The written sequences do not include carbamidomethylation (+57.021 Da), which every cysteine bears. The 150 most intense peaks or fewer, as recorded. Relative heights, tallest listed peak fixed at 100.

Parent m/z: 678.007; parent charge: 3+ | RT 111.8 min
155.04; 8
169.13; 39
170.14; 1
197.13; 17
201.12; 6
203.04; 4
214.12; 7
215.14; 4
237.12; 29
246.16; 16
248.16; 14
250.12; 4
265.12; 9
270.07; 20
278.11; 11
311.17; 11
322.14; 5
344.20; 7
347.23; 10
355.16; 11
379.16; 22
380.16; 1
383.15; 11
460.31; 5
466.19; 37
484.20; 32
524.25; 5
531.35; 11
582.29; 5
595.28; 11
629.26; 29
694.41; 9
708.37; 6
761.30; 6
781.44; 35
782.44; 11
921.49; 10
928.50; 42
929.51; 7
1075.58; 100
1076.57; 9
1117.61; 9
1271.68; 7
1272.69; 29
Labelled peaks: 248.16 -> y(2), 347.23 -> y(3), 460.31 -> y(4), 531.35 -> y(5), 694.41 -> y(6), 781.44 -> y(7), 928.50 -> y(8), 1075.58 -> y(9), 1271.68 -> y(11), 155.04 -> b(2), 270.07 -> b(3), 383.15 -> b(4), 484.20 -> b(5), 761.30 -> b(7), 466.19 -> b(5)-H2O, 629.26 -> b(6)-H2O, 355.16 -> a(4), 169.13 -> internal PV-CO, 197.13 -> internal PV, 201.12 -> internal VT, 215.14 -> internal IT, 237.12 -> internal TY-CO, 250.12 -> internal YN-CO, 265.12 -> internal TY, 278.11 -> internal YN, 311.17 -> internal NPV, 322.14 -> internal SYA, 344.20 -> internal PVF, 379.16 -> internal TYN, 170.14 -> internal PV-CO+i, 782.44 -> y(7)+i, 929.51 -> y(8)+i, 1076.57 -> y(9)+i
Potential peptides:
  GN[Ammonia-loss]DITYNPVFFSYAIVTK (medium, 70%)
  something else (very low, 30%)
Observed mass: 2030.999 Da

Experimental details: Organism(s): Sordaria macrospora. Digested with trypsin.